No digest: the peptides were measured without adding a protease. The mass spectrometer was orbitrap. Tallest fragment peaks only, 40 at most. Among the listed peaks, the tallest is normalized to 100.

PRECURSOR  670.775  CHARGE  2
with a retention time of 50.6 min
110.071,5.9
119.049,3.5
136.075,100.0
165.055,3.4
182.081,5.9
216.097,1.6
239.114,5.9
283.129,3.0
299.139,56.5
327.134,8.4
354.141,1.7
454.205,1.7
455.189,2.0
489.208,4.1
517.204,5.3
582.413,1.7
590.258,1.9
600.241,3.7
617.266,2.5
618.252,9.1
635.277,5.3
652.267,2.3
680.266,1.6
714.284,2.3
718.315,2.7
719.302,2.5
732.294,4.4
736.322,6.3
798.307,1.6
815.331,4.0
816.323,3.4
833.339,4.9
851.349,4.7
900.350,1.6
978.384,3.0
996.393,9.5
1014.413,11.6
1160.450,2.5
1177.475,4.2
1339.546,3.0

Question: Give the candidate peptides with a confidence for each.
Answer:
1. YYYDTHTNTY, probability 99%

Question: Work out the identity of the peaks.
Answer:
ion	m/z
immonium H	110.07
immonium Y	136.08
y(1)	182.08
internal TN	216.10
internal TH	239.11
y(2)	283.13
a(2)	299.14
b(2)	327.13
internal DTH	354.14
internal THTN	454.21
internal DTHT	455.19
internal YDTH	517.20
y(5)-H2O	617.27
y(5)-NH3	618.25
y(5)	635.28
y(6)-H2O	718.32
y(6)-NH3	719.30
y(6)	736.32
y(7)-H2O	833.34
y(7)	851.35
y(8)-H2O	996.39
y(8)	1014.41
y(9)-NH3	1160.45
y(9)	1177.48